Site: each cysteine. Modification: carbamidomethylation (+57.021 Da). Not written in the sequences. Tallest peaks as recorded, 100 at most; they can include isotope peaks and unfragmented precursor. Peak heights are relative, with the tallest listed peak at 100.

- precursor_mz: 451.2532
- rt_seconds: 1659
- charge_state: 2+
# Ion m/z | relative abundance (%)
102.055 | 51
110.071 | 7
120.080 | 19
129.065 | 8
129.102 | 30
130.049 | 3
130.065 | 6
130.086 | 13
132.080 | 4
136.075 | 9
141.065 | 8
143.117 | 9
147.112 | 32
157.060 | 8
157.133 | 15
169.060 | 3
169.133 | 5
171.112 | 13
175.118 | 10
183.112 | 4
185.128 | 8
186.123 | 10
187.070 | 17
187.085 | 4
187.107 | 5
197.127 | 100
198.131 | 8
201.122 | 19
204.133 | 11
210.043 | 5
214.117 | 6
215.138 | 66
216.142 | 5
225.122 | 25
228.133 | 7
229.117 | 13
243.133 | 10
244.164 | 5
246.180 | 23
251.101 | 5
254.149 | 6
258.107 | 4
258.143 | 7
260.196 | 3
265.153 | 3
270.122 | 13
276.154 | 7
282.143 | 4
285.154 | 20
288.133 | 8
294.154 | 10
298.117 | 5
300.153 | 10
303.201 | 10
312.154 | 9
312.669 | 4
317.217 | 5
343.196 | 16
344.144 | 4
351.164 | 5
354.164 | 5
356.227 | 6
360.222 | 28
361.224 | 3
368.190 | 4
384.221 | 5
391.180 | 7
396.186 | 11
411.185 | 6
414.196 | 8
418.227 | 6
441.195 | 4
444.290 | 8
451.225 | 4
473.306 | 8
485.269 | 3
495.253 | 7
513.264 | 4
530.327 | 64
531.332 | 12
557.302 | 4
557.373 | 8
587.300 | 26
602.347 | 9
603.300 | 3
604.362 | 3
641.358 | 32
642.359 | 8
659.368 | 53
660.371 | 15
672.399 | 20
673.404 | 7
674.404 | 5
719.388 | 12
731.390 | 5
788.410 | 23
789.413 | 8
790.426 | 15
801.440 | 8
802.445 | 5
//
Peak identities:
y1 +K 147.112
y2 +V 246.180
y3 +N 360.222
y4 +L 473.306
y5 +G 530.327
y6 +E 659.368
b2 +EL 243.133
y1-H2O 129.102
y1-NH3 130.086
y3-NH3 343.196
y6-H2O 641.358
b2-H2O 225.122
b3-H2O 354.164
b4-H2O 411.185
a1 102.055
a2 215.138
int. LEG-H2O 282.143
int. GLN 285.154
int. LEG 300.153
int. GLNV 384.221
int. EGLN 414.196
a2 13C 216.142
y3 13C 361.224
y5 13C 531.332
y6-H2O 13C 642.359
y6 13C 660.371
Best candidate: ELEGLNVK, 0.99
PTMs: none; Molecular formula: C39H68N10O14; Share of listed intensity explained: 45%; Backbone bonds with an ion: 6 of 7; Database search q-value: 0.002; Protein match: Ran-specific GTPase-activating protein-like (LOC116296877, A0A6P8HZZ7); Protein positions: 170-177; Neutral mass: 900.492 Da

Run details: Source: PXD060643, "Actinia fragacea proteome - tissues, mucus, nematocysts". Sample from Actinia fragacea. The sample: extract: SDT buffer protein extract, trypsin digest. Protease: trypsin. Spectra were acquired on Q Exactive HF.